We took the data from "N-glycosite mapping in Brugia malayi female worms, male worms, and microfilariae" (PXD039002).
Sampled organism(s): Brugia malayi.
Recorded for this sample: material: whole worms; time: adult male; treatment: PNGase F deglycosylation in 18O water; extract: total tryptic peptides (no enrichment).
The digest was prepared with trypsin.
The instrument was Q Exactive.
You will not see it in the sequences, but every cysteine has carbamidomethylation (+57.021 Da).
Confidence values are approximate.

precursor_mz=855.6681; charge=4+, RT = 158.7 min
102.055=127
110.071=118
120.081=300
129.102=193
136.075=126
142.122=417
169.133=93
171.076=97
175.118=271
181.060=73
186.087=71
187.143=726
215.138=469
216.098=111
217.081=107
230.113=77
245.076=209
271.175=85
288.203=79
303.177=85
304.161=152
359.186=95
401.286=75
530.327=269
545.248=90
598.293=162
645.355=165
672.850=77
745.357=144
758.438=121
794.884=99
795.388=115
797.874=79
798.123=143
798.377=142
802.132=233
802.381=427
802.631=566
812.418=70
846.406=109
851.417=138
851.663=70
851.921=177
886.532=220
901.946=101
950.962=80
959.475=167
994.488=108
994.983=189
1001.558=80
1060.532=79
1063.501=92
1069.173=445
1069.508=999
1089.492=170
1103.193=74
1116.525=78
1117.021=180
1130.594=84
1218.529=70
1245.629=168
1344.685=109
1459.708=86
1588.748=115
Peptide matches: {"ITPSRQEFTQDEANTIEDVDEDKIDEIIR": 0.99}
Formula: C144H231N39O57
Calculated monoisotopic mass: 3418.6376 Da
Mass error: +1.7 ppm
Explained intensity: 76%
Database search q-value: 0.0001
From protein: Bm3063 (Bm3063, A0A0J9Y4R8)
Taxon: Brugia malayi
Order not fixed by the main ion series: I1-T2, P3-E7, F8-T9, D11-E12, A13-N14
Peak labels:
102.055=127 "immonium E"
110.071=118 "n/a"
120.081=300 "immonium F"
129.102=193 "n/a"
136.075=126 "n/a"
142.122=417 "n/a"
169.133=93 "n/a"
171.076=97 "n/a"
175.118=271 "y1"
181.060=73 "n/a"
186.087=71 "int. AN"
187.143=726 "a2"
215.138=469 "b2"
216.098=111 "int. NT"
217.081=107 "int. DE-CO"
230.113=77 "int. TQ"
245.076=209 "int. DE"
271.175=85 "y2-NH3"
288.203=79 "y2"
303.177=85 "n/a"
304.161=152 "n/a"
359.186=95 "n/a"
401.286=75 "y3"
530.327=269 "y4"
545.248=90 "n/a"
598.293=162 "int. PSRQE"
645.355=165 "y5"
672.850=77 "y11^2+"
745.357=144 "int. PSRQEF"
758.438=121 "y6"
794.884=99 "y13^2+"
795.388=115 "b7-NH3"
797.874=79 "n/a"
798.123=143 "n/a"
798.377=142 "n/a"
802.132=233 "y27^4+"
802.381=427 "y27^4+ 13C"
802.631=566 "y27^4+ 13C2"
812.418=70 "b7"
846.406=109 "n/a"
851.417=138 "y14^2+"
851.663=70 "n/a"
851.921=177 "y14^2+ 13C"
886.532=220 "y7"
901.946=101 "y15^2+"
950.962=80 "n/a"
959.475=167 "n/a"
994.488=108 "y17^2+"
994.983=189 "y17^2+ 13C"
1001.558=80 "y8"
1060.532=79 "b9"
1063.501=92 "n/a"
1069.173=445 "y27^3+"
1069.508=999 "y27^3+ 13C"
1089.492=170 "n/a"
1103.193=74 "n/a"
1116.525=78 "y19^2+"
1117.021=180 "y19^2+ 13C"
1130.594=84 "y9"
1218.529=70 "n/a"
1245.629=168 "y10"
1344.685=109 "y11"
1459.708=86 "y12"
1588.748=115 "y13"